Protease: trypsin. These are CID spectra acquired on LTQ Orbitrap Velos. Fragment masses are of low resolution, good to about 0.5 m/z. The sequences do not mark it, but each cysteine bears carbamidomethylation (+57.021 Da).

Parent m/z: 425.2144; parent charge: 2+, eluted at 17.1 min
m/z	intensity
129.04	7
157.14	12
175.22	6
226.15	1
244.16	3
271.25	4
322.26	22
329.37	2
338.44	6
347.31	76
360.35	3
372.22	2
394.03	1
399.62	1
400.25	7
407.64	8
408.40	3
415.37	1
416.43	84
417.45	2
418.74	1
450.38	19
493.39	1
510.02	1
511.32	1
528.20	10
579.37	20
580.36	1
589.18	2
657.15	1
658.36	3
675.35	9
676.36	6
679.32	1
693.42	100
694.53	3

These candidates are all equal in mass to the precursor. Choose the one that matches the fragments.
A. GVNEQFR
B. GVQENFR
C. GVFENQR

Pick A, GVNEQFR.

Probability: 0.99
Identified fragments: {"129.04": "a2", "157.14": "b2", "175.22": "y1", "271.25": "b3", "322.26": "y2", "347.31": "y5^2", "400.25": "b4", "416.43": "p-H2O^2", "450.38": "y3", "528.20": "b5", "579.37": "y4", "580.36": "y4 isotope", "658.36": "b6-NH3", "675.35": "b6", "693.42": "y5", "694.53": "y5 isotope"}